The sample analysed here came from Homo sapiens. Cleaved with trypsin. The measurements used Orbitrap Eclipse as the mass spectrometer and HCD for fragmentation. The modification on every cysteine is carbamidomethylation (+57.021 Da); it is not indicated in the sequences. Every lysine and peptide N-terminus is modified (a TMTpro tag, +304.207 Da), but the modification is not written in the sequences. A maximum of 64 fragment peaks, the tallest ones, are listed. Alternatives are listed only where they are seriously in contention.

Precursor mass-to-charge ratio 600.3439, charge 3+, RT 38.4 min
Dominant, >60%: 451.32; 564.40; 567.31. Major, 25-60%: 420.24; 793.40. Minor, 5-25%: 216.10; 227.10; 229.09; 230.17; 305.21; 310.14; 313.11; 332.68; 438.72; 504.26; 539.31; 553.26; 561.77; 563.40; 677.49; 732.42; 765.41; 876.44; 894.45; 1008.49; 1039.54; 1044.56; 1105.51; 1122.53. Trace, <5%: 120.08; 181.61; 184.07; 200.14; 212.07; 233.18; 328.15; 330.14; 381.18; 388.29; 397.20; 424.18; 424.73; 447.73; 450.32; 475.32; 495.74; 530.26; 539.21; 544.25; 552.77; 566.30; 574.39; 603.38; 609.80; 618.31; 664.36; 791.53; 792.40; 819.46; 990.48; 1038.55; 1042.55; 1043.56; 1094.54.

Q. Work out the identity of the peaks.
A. {"y1 +K": 451.32, "y2 +L": 564.40, "y3 +I": 677.49, "y4 +N": 791.53, "b1 +D": 420.24, "b2 +F": 567.31, "b3 +P": 664.36, "b4 +E": 793.40, "b5 +T": 894.45, "b6 +N": 1008.49, "b7 +N": 1122.53, "b5-H2O": 876.44, "b6-H2O": 990.48, "b7-NH3": 1105.51, "a2": 539.31, "a4": 765.41, "a7": 1094.54, "TN internal": 216.10, "PE internal": 227.10, "NN internal": 229.09, "PET-H2O internal": 310.14, "PET internal": 328.15, "TNN internal": 330.14, "imm F": 120.08, "intact tag": 305.21}

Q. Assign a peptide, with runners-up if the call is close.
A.
  DFPETNNILK [99%]

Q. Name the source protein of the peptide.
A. GMP synthase [glutamine-hydrolyzing] (GMPS, P49915), residues 458 to 467.

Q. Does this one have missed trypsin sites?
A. No.